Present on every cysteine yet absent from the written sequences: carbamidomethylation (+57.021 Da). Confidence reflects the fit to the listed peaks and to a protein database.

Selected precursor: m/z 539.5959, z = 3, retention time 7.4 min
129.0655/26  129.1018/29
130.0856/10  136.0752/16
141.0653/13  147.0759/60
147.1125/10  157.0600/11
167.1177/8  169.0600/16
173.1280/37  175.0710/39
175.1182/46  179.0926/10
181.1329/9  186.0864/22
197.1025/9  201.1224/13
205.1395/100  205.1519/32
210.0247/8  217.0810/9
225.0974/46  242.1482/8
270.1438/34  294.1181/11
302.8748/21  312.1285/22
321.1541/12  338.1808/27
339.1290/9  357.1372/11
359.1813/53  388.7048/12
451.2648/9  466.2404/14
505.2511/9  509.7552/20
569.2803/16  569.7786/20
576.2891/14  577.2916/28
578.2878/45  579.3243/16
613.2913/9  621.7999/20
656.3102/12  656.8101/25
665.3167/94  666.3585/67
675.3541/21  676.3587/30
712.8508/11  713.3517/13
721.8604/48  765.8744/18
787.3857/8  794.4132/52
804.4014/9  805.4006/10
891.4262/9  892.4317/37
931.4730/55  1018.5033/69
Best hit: SSLSSHSHQSQIYR (prob. 99%)
Calculated mass: 1615.7703 Da
Bonds covered: 12 of 13
Source protein: Protein transport protein Sec16A (Sec16a, E9QAT4)
Organism: Mus musculus
Precursor neutral mass: 1615.766 Da
Order not shown by the fragments: none
What each peak is:
129.0655/26(unassigned)  129.1018/29(unassigned)
130.0856/10(unassigned)  136.0752/16(immonium Y)
141.0653/13(unassigned)  147.0759/60(a2)
147.1125/10(unassigned)  157.0600/11(b2-H2O)
167.1177/8(unassigned)  169.0600/16(unassigned)
173.1280/37(int(SL-CO))  175.0710/39(b2)
175.1182/46(y1)  179.0926/10(unassigned)
181.1329/9(unassigned)  186.0864/22(unassigned)
197.1025/9(int(SH-CO))  201.1224/13(int(SL))
205.1395/100(unassigned)  205.1519/32(unassigned)
210.0247/8(unassigned)  217.0810/9(unassigned)
225.0974/46(int(SH))  242.1482/8(int(QI))
270.1438/34(b3-H2O)  294.1181/11(int(SSH-H2O))
302.8748/21(unassigned)  312.1285/22(int(SSH))
321.1541/12(y2-NH3)  338.1808/27(y2)
339.1290/9(unassigned)  357.1372/11(unassigned)
359.1813/53(unassigned)  388.7048/12(y6-H2O^2+)
451.2648/9(y3)  466.2404/14(y7^2+)
505.2511/9(unassigned)  509.7552/20(y8^2+)
569.2803/16(y9-H2O^2+)  569.7786/20(y9-H2O^2+ iso1)
576.2891/14(unassigned)  577.2916/28(unassigned)
578.2878/45(y9^2+)  579.3243/16(y4)
613.2913/9(y10-NH3^2+)  621.7999/20(y10^2+)
656.3102/12(y11-H2O^2+)  656.8101/25(y11-NH3^2+)
665.3167/94(y11^2+)  666.3585/67(y5)
675.3541/21(unassigned)  676.3587/30(unassigned)
712.8508/11(y12-H2O^2+)  713.3517/13(y12-NH3^2+)
721.8604/48(y12^2+)  765.8744/18(unassigned)
787.3857/8(unassigned)  794.4132/52(y6)
804.4014/9(unassigned)  805.4006/10(unassigned)
891.4262/9(unassigned)  892.4317/37(unassigned)
931.4730/55(y7)  1018.5033/69(y8)

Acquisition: The sample comes from Mus musculus. The sample: genotype: wild type; treatment: anti-MCCA antibody pull-down. enzyme=trypsin. Fragment spectra were generated by HCD and measured on Q Exactive.